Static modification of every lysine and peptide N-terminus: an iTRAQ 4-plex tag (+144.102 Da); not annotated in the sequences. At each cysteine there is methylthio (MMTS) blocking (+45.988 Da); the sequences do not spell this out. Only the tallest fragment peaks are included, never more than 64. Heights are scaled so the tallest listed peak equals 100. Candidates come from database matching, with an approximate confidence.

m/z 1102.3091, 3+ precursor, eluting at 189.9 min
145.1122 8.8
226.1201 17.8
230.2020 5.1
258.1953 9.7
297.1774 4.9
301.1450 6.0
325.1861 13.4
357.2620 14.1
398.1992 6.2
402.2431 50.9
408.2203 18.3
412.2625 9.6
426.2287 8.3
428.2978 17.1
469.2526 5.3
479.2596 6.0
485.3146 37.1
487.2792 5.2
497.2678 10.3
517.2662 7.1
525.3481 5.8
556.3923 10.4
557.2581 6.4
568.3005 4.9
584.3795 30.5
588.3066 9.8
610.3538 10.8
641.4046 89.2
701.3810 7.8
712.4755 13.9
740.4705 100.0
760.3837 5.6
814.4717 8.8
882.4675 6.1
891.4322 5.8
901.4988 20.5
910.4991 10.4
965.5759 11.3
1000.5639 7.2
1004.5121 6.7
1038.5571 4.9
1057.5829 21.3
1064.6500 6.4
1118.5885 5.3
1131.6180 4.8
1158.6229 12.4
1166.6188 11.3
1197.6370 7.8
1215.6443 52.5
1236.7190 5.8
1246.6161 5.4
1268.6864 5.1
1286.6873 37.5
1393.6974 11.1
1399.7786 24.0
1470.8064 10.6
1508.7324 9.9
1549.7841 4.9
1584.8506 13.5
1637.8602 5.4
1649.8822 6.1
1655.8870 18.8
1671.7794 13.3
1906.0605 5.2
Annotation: 402.2431 (y4), 517.2662 (y5 +D), 588.3066 (y6 +A), 701.3810 (y7 +I), 814.4717 (y8 +L), 901.4988 (y9 +S), 1000.5639 (y10 +V), 1057.5829 (y11 +G), 1158.6229 (y12 +T), 1215.6443 (y13 +G), 1286.6873 (y14 +A), 1399.7786 (y15 +L), 1470.8064 (y16 +A), 1584.8506 (y17 +N), 1655.8870 (y18 +A), 258.1953 (b1 +I), 357.2620 (b2 +V), 428.2978 (b3 +A), 485.3146 (b4 +G), 584.3795 (b5 +V), 641.4046 (b6 +G), 740.4705 (b7 +V), 965.5759 (b9 +PQ), 1064.6500 (b10 +V), 1236.7190 (b12 +TA), 1906.0605 (b19), 1197.6370 (y13-H2O), 1268.6864 (y14-H2O), 1637.8602 (y18-H2O), 230.2020 (a1), 712.4755 (a7), 301.1450 (int(SNV)), 426.2287 (int(PQVT)), 497.2678 (int(PQVTA))
Putative IDs:
  IVAGVGVPQVTAISNVANALAGTGVSLIADGGIR [90%]
Modifications: only the fixed ones | Elemental formula: C142[13C]3H250N41[15N]O45 | Theoretical neutral mass: 3303.8636 Da | Error: +12.7 ppm | Backbone bonds with an ion: 25 of 33 | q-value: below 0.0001 | Protein match: Inosine-5'-monophosphate dehydrogenase (guaB, A0A2W1K407) | Protein's organism: Acidithiobacillus ferrooxidans | Observed mass: 3303.905 Da

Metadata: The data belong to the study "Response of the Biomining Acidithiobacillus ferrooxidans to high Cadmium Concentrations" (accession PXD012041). The material is from Acidithiobacillus ferrooxidans ATCC 53993. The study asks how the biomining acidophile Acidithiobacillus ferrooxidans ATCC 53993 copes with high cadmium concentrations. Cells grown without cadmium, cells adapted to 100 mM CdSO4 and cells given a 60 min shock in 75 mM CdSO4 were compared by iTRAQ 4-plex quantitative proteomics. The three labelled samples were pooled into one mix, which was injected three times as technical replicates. Sample conditions: strain: ATCC 53993; material: cells; itraq mix: control (114), adapted to 100 mM CdSO4 (115), 60 min shock in 75 mM CdSO4 (116). The peptides come from proteins digested with trypsin. Mass spectrometer: TripleTOF 5600.